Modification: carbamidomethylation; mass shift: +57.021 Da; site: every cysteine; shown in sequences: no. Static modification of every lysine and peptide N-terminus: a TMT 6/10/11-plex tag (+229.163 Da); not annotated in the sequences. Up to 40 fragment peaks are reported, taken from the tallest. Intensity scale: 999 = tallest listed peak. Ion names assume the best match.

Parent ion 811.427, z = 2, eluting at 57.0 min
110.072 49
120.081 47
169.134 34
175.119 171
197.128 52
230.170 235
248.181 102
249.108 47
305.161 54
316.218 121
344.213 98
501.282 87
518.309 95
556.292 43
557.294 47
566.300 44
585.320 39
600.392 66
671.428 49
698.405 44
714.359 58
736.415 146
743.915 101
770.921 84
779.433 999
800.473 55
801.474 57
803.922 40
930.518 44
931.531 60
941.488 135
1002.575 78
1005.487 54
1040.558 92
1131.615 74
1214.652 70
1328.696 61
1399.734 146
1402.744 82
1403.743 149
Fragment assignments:
- Imm-F, 120.081
- y1, 175.119
- tag ion, 230.170
- y2-NH3, 305.161
- a1, 316.218
- b1, 344.213
- y4-NH3, 501.282
- y4, 518.309
- b3-CH4SO, 556.292
- b5-CH4SO, 714.359
- p-CH4SO^2+, 779.433
- y8, 931.531
- b7-CH4SO, 941.488
- y9, 1002.575
- b7, 1005.487
- b8-CH4SO, 1040.558
- y10, 1131.615
- y11-CH4SO, 1214.652
Sequence: NM[Oxidation]EASLNVPVFR
Estimated confidence: 0.99
Other possibilities: none in contention
Calculated mass: 1620.8497 Da
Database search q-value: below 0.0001
Source protein: Dihydrolipoamide acetyltransferase component of pyruvate dehydrogenase complex (Synpcc7942_1068, Q31PC1)
Position in protein: 224-235
Protein's organism: Synechococcus elongatus

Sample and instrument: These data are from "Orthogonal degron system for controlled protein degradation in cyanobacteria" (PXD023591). Sample: Synechococcus elongatus PCC 7942 = FACHB-805. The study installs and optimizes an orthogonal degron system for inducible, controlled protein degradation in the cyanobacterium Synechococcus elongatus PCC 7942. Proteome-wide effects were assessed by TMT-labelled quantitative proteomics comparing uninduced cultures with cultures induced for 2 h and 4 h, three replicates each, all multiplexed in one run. The sample: strain: PCC 7942; method: TMT labelling, nanoLC-MS/MS Q Exactive HF-X, HCD DDA; mixed conditions: uninduced, 2 h induced, 4 h induced degron system (3 replicates each). The peptides result from digestion with trypsin.